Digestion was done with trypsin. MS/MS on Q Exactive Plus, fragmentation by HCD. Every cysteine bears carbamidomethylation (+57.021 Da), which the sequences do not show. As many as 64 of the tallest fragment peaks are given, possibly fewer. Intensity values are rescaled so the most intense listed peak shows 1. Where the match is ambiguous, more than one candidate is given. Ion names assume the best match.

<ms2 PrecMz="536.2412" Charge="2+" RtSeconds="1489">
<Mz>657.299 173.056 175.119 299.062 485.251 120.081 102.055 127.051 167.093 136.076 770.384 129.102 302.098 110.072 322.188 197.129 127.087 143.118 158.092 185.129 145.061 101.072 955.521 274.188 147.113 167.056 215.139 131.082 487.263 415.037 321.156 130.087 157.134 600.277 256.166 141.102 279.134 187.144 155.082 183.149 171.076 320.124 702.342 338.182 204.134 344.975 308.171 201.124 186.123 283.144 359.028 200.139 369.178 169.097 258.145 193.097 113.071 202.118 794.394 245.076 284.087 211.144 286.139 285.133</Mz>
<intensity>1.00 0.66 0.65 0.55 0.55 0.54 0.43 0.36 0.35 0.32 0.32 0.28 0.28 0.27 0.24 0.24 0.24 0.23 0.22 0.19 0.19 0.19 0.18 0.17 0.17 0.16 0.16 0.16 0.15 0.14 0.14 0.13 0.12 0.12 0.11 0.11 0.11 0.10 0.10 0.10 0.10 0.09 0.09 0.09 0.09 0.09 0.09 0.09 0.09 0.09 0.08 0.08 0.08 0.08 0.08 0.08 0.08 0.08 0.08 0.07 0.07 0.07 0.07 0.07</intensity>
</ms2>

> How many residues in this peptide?
Number of residues: 9.

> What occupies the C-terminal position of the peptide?
R, arginine.

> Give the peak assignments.
Imm-E at 102.055; Imm-F at 120.081; Imm-Y at 136.076; a2+ at 145.061; y1-NH3+ at 158.092; b2+ at 173.056; y1+ at 175.119; internal-DE at 245.076; b3-H2O+ at 284.087; internal-IGD at 286.139; b3+ at 302.098; internal-GDF at 320.124; y2-NH3+ at 321.156; y2+ at 338.182; y3+ at 485.251; y4+ at 600.277; y5+ at 657.299; y6+ at 770.384

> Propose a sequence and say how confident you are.
GDEIGDFYR
P(correct): 0.99

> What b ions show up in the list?
b2 and b3.

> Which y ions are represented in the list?
y1, y2, y3, y4, y5 and y6.

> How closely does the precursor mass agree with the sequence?
+0.9 ppm, based on a calculated m/z of 536.2407.